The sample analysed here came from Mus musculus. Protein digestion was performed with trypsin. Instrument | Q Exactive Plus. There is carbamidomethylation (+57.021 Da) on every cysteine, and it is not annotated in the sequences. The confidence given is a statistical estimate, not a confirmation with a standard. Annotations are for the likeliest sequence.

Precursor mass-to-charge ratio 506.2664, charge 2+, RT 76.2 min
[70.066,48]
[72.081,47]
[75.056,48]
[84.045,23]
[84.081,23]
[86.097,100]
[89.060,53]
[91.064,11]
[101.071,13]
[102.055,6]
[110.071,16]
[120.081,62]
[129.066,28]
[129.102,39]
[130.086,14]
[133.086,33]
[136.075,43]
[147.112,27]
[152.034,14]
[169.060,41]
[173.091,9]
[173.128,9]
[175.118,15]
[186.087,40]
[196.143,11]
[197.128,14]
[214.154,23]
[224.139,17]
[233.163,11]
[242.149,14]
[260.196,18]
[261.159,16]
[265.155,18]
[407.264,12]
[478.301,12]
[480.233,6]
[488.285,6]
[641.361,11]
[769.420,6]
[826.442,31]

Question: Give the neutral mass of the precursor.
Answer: Subtract 1.00728 from the m/z and multiply the result by 2: 1010.518 Da.

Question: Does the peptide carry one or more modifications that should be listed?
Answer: No, none.

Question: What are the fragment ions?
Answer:
84.045	imm. Q-NH3
84.081	imm. K-NH3
86.097	imm. L/I
101.071	imm. Q
120.081	imm. F
129.066	internal-GA
129.102	y1-H2O
130.086	y1-NH3
136.075	imm. Y
147.112	y1
169.060	b2-NH3
186.087	b2
233.163	internal-FL-CO
260.196	y2
261.159	internal-FL
407.264	y3
478.301	y4
641.361	y5
769.420	y7
826.442	y8

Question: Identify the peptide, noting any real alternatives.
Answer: GQGGAYAFLK
Conf.: 99%

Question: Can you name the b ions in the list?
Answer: b2.

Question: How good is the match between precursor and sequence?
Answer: The mass error is -0.3 ppm, as the calculated m/z is 506.2665.